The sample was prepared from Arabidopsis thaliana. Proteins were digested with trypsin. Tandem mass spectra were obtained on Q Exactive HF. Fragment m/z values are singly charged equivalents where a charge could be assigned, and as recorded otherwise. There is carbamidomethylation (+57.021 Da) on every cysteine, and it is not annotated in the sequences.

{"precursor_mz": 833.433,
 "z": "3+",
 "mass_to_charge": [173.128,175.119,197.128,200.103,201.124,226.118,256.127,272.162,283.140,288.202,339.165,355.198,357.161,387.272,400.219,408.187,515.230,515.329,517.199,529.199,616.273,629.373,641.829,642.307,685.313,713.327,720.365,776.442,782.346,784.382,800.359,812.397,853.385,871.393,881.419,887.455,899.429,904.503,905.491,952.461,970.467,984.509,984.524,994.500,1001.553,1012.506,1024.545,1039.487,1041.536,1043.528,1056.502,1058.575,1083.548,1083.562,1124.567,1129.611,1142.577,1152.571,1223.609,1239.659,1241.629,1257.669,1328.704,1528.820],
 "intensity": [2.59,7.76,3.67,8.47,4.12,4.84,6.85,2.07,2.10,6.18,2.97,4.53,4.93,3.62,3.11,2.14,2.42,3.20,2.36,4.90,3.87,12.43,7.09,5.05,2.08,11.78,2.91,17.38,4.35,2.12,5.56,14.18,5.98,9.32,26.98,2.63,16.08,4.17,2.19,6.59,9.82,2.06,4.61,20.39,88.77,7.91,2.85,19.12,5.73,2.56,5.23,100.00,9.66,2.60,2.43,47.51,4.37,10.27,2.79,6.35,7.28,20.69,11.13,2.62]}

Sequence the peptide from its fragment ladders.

The neutral mass calculated from the precursor m/z 833.433 and charge 3+ is 2497.277 Da.

We read the y series from the C-terminus, starting from water plus a proton (19.018):
y1 175.119: +156.101 = R
y2 288.202: +113.083 = L/I
y3 387.272: +99.070 = V
y4 515.329: +128.057 = Q
y5 629.373: +114.044 = N
y6 776.442: +147.069 = F
y7 904.503: +128.061 = Q
y8 1001.553: +97.050 = P
y9 1058.575: +57.022 = G
y10 1129.611: +71.036 = A
y11 1257.669: +128.058 = Q
y12 1328.704: +71.035 = A
y14 1528.820: +200.116 = a gap (could be L/I + S, or T + V, in either order)
Interval from the last y ion to the full peptide (MH+): 969.46 = unidentified residues

b series | from N-terminus | start H+ (1.007):
b 256.127: +255.120 = unidentified residues
b 355.198: +99.071 = V
b 515.230: +160.032 = C(+57.02)
b 800.359: +285.129 = a gap (could be E + R, or V + W, in either order)
b 871.393: +71.034 = A
b 970.467: +99.074 = V
b 1241.629: +271.162 = unidentified residues

Partial sequence: [gap 255.120]VC[gap 285.129]AV[gap 200.116]AQAGPQFNQVLR. Mass does not tell L from I, so L stands for either.

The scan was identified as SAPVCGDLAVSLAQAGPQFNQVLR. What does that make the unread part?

SAP weighs 255.122, for the gap of 255.120.
GDL weighs 285.132, for the gap of 285.129.
SL weighs 200.116, for the gap of 200.116.
Peptide mass: 2497.275 Da (calculated).

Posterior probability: 99%
Ions assigned: y1 at 175.119, y2 at 288.202, y3 at 387.272, y4 at 515.329, y5 at 629.373, y6 at 776.442, y7 at 904.503, y8 at 1001.553, y9 at 1058.575, y10 at 1129.611, y11 at 1257.669, y12 at 1328.704, y14 at 1528.820, b3 at 256.127, b4 at 355.198, b5 at 515.230, b8 at 800.359, b9 at 871.393, b10 at 970.467, b13 at 1241.629, y8-NH3 at 984.524, y9-NH3 at 1041.536, b8-H2O at 782.346, b9-H2O at 853.385, b10-H2O at 952.461, b11-H2O at 1039.487, b12-H2O at 1152.571, b13-H2O at 1223.609, int(SL-CO) at 173.128, int(PV) at 197.128, int(AQ) at 200.103, int(SL) at 201.124, int(PQ) at 226.118, int(SLA) at 272.162, int(GPQ) at 283.140, int(PVC) at 357.161, int(SLAQ) at 400.219